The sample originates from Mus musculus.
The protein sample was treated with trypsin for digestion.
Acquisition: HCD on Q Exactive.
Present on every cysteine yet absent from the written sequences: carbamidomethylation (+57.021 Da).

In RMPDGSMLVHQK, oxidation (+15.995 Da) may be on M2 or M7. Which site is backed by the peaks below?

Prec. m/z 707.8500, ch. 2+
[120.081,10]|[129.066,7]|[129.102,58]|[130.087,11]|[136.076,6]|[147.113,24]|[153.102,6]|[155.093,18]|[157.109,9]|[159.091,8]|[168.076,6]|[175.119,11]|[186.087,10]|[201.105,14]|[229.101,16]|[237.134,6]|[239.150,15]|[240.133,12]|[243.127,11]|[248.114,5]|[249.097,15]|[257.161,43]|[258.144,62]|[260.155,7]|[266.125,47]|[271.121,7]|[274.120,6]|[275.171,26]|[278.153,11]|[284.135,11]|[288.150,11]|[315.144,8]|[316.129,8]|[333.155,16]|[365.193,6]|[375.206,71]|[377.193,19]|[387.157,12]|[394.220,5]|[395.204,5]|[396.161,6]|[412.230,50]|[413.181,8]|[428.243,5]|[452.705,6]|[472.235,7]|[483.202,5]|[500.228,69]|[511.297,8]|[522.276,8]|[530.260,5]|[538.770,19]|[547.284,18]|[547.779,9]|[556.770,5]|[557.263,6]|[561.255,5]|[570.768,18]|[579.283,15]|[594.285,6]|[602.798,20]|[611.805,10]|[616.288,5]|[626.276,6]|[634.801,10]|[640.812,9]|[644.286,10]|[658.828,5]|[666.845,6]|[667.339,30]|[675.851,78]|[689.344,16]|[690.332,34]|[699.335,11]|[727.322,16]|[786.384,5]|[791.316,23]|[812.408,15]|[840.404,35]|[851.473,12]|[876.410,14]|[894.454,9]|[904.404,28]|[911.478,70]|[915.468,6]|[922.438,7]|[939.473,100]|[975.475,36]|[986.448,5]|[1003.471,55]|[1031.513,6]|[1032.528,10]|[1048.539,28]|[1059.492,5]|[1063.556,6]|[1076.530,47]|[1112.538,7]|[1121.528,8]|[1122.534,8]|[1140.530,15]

Looking at b(2) at 288.150, b(4) at 500.228 and b(6) at 644.286, the match is with M7, not with M2. Answer: M7 (RMPDGSM(+15.99)LVHQK).

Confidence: very high, 99%
Fragment annotation: 939.473 -> b(9)-CH4SO, 675.851 -> precursor-CH4SO++, 500.228 -> b(4), 258.144 -> y(2)-NH3, 129.102 -> y(1)-H2O, 1003.471 -> b(9), 412.230 -> y(3), 1076.530 -> b(10)-CH4SO, 257.161 -> y(2)-H2O, 975.475 -> a(9), 840.404 -> b(8)-CH4SO, 904.404 -> b(8), 275.171 -> y(2), 147.113 -> y(1), 791.316 -> b(7), 570.768 -> b(10)++, 727.322 -> b(7)-CH4SO, 1140.530 -> b(10), 876.410 -> a(8), 387.157 -> b(7)-H2O++, 851.473 -> y(8)-CH4SO, 699.335 -> precursor-NH3++, 130.087 -> y(1)-NH3, 288.150 -> b(2), 644.286 -> b(6), 634.801 -> b(11)++, 1122.534 -> b(10)-H2O, 511.297 -> y(4), 472.235 -> a(4), 1112.538 -> a(10), 260.155 -> a(2), 271.121 -> b(2)-NH3, 396.161 -> b(7)++, 1063.556 -> y(10)-CH4SO, 365.193 -> int. VHQ, 915.468 -> y(8), 626.276 -> b(6)-H2O, 452.705 -> b(8)++, 394.220 -> y(3)-H2O, 616.288 -> a(6), 395.204 -> y(3)-NH3, 483.202 -> b(4)-NH3, 986.448 -> b(9)-NH3